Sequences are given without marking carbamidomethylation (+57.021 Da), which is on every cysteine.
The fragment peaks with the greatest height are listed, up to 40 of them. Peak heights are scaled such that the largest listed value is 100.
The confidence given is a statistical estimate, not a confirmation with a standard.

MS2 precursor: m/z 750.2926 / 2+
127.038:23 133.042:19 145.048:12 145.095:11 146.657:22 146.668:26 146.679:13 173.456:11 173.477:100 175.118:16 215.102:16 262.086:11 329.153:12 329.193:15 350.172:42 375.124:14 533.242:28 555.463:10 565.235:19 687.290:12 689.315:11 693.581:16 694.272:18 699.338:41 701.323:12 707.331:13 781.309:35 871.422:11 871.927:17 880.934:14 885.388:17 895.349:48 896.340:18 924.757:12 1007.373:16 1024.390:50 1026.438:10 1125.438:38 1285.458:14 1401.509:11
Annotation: 175.118: y(1)+ +R, 565.235: y(4)+ +TCE, 694.272: y(5)+ +E, 781.309: y(6)+ +S, 895.349: y(7)+ +N, 1024.390: y(8)+ +E, 1125.438: y(9)+ +T, 1285.458: y(10)+ +C, 215.102: b(2)+ +VD, 1007.373: y(8)-NH3+, 133.042: Imm-C(cam)
Interpretation: VDCTENSETCER (confidence 99%)
Mass error: +2.8 ppm
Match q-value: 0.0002
Measured neutral mass: 1498.571 Da

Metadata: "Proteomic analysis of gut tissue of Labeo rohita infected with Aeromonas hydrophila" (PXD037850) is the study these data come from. Derived from Labeo rohita. The sample: material: intestine tissue; treatment: vehicle (PBS injection); time: 48 hours post infection. The digest was prepared with trypsin. For these measurements the instrument was Orbitrap Fusion and fragmentation was done by HCD.